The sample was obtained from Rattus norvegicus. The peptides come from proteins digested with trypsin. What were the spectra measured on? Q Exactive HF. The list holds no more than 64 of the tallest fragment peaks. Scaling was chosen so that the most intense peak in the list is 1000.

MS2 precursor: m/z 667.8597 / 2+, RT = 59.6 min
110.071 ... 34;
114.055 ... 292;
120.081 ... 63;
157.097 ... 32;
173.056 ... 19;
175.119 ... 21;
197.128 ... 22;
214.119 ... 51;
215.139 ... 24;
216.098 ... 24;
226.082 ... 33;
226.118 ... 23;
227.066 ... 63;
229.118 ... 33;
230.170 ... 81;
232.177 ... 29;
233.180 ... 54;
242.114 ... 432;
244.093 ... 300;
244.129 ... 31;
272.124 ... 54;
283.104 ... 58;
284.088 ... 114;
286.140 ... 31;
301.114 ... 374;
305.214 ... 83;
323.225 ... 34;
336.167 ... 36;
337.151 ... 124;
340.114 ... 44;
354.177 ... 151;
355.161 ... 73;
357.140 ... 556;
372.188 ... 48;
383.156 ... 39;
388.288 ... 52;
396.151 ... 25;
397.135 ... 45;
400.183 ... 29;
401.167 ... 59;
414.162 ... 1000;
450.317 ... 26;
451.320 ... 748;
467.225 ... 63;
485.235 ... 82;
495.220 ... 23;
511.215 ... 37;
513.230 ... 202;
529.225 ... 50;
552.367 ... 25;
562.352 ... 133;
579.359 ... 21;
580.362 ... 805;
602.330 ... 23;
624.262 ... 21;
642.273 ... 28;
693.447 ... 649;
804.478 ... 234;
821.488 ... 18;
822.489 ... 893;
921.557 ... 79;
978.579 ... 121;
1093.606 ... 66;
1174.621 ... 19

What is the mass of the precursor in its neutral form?
1333.705 Da, i.e. (m/z − 1.00728) × 2.

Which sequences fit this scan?
(+42.01)-AQDGVELEK(+304.21)
P(correct): 99%

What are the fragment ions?
b1 (114.055); GV internal (157.097); DG internal (173.056); a2 (214.119); QD-CO internal (216.098); VE internal (229.118); b2 (242.114); QD internal (244.093); DGV internal (272.124); GVE internal (286.140); QDG internal (301.114); tag ion (305.214); b3-NH3 (340.114); b3 (357.140); b4-H2O (396.151); b4-NH3 (397.135); QDGV internal (400.183); DGVE internal (401.167); b4 (414.162); y1 (451.320); a5 (485.235); b5-H2O (495.220); b5 (513.230); y2-H2O (562.352); y2 (580.362); y8-H2O++ (602.330); b6-H2O (624.262); b6 (642.273); y3 (693.447); y4-H2O (804.478); y4 (822.489); y5 (921.557); y6 (978.579); y7 (1093.606)

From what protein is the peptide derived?
Shiftless antiviral inhibitor of ribosomal frameshifting protein homolog (Shfl, Q5RJN4), residues 2 to 10.

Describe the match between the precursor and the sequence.
Against the calculated m/z of 667.8598, the error is -0.1 ppm.

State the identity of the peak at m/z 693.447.
m/z 693.447 is identified as y3, representing the last 3 residues (LEK), charge 1+.

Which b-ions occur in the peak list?
b1, b2, b3, b4, b5 and b6.